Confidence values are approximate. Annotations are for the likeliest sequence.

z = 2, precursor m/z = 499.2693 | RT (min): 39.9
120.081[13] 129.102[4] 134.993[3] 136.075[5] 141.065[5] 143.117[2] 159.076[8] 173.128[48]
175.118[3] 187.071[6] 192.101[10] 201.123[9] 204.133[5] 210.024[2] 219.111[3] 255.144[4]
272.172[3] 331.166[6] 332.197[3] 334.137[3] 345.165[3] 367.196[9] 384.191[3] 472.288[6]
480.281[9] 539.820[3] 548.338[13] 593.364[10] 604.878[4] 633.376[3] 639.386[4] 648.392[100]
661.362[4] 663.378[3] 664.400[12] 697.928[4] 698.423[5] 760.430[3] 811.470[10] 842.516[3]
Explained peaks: 120.081 [imm(F)], 129.102 [y1-H2O+], 136.075 [imm(Y)], 159.076 [a2+], 187.071 [b2+], 204.133 [y2+], 332.197 [internal FAI], 334.137 [b3+], 367.196 [y3+], 480.281 [y4+], 593.364 [y5+], 664.400 [y6+], 811.470 [y7+]
Best candidate: GEFAILYGK
Reliability: 0.99
Molecular formula: C48H72N10O13
Calculated mass: 996.5280 Da
Mass error: -4.0 ppm
Bond coverage: 6 of 8
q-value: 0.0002
Observed mass: 996.524 Da

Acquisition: For digestion, trypsin was used. The peptide ions were fragmented by HCD; the mass spectrometer was LTQ Orbitrap Elite.